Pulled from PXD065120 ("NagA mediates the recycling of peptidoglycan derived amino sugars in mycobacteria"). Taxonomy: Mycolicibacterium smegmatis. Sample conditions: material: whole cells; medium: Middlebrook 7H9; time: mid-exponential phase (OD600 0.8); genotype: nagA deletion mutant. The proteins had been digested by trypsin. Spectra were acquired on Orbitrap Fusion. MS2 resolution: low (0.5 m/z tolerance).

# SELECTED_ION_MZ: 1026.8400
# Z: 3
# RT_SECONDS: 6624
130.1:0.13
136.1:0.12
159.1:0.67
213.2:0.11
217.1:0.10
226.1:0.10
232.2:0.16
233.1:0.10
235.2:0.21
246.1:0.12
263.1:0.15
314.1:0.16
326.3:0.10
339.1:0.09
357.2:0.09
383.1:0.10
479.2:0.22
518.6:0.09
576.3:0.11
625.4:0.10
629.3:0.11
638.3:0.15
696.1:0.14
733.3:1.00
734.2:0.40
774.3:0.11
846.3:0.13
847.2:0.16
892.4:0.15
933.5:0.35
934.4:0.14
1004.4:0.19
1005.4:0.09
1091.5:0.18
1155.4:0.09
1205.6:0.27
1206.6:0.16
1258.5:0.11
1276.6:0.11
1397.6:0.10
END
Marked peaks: {"733.3": "y6", "159.1": "immonium W", "734.2": "y6 iso1", "933.5": "y8", "1205.6": "y11", "479.2": "b4", "235.2": "a2", "1004.4": "y9", "1091.5": "y10", "232.2": "y2", "1206.6": "y11 iso1", "638.3": "b12++", "263.1": "b2", "934.4": "y8 iso1", "846.3": "y7", "136.1": "immonium Y", "1276.6": "y12", "576.3": "b5", "1258.5": "y12-H2O or b12-NH3", "774.3": "b7-H2O", "1005.4": "y9 iso1"}
Likeliest peptide: VYDTPDTPTIATLVEWANSASLPQFEGR
Certainty: fairly confident, 90%
Calculated mass: 3077.4982 Da | Precursor error: -0.0 ppm | Explained intensity: 70% | Bonds covered: 12 of 27 | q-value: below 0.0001 | Protein match: Proline--tRNA ligase (proS, A0QVM0) | Location: 256-283 | Order not shown by the fragments: V1-Y2, D3-T4, D6-T12, L13-W16, P23-E26, G27-R28